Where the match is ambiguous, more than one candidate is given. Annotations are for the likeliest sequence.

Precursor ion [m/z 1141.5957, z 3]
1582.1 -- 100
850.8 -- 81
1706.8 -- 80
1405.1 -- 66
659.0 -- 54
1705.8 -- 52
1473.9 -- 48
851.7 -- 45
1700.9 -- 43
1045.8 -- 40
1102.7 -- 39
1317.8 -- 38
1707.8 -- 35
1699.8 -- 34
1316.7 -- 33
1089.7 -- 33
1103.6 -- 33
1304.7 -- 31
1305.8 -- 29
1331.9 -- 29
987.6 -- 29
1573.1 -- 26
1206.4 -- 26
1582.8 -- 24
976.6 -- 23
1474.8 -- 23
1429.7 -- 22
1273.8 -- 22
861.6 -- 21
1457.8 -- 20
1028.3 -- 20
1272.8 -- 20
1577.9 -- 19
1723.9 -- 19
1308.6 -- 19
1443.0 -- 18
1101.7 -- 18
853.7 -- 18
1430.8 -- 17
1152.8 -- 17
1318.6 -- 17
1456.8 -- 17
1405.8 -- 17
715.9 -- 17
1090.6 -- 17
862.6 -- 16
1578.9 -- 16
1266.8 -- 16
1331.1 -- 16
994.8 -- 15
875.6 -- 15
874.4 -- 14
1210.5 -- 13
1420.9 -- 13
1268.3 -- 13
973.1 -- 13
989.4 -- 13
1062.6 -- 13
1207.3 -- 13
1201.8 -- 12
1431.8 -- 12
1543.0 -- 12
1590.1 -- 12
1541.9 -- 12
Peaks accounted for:
  850.8 y16(2+)
  1405.1 y25(2+)
  1705.8 b14-17
  1700.9 y16
  1045.8 y19(2+)
  1316.7 b11-17 or b23(2+)
  1089.7 y10
  1304.7 y12
  1305.8 y12 isotope
  987.6 b8-17
  976.6 y9
  1429.7 b12-17
  861.6 y8
  1457.8 y14-17
  1028.3 y27(3+)
  1272.8 b22-18(2+)
  1430.8 b12-17 isotope
  1152.8 y21(2+)
  1456.8 y14-18
  1090.6 y10 isotope
  1266.8 y23(2+)
  1331.1 y24(2+)
  874.4 b7-17
  1210.5 y22(2+)
  989.4 y18(2+)
  1541.9 y27(2+)
Likeliest peptide: QLVHHFEIDVDIFEPQ(+0.98)GISKLDAQASFLPK
Conf.: 0.65
Neutral mass: 3421.765 Da

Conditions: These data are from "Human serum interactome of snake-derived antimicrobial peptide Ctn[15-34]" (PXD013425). The biological material was derived from Homo sapiens. The digesting enzyme was trypsin. MS2 spectra: CID, acquired on LTQ Orbitrap Velos. MS2 resolution: low (0.5 m/z tolerance).